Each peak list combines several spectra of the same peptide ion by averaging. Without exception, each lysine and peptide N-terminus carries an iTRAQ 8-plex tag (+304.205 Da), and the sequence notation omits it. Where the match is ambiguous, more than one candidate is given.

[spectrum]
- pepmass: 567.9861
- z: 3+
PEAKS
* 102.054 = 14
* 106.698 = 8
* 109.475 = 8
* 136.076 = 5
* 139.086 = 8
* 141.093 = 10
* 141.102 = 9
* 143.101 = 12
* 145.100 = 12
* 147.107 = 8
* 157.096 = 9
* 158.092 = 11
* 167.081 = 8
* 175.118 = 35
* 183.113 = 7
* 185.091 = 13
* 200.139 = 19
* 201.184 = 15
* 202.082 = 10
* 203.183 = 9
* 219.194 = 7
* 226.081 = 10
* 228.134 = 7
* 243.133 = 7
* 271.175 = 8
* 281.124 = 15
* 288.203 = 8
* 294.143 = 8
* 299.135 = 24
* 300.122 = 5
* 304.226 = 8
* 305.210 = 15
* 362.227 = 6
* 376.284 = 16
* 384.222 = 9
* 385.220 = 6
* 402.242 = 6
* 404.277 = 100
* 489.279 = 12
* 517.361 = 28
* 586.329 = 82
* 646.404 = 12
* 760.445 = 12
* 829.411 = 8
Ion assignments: 404.28 b1, 586.33 y5, 175.12 y1, 517.36 b2, 299.14 internal PSN, 200.14 internal NL-CO, 376.28 a1, 305.21 tag ion, 281.12 internal PSN-H2O, 102.05 imm. E, 185.09 internal PS, 489.28 y4, 646.40 b3, 760.45 b4, 158.09 y1-NH3, 202.08 internal SN, 157.10 internal PS-CO, 288.20 y2, 167.08 internal PS-H2O, 829.41 y8, 271.18 y2-NH3, 228.13 internal NL, 243.13 internal LE, 385.22 y3-NH3, 402.24 y3, 300.12 internal DPS
Candidates, best first: {"VLENLGADPSNIR": 0.99}
Mods: only the fixed ones
Molecular formula: C66[13C]7H124N21[15N]O24
Calculated monoisotopic mass: 1700.9364 Da
Order taken from the database: G6-D8

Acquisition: organism=Arabidopsis thaliana. Dissociation method: HCD.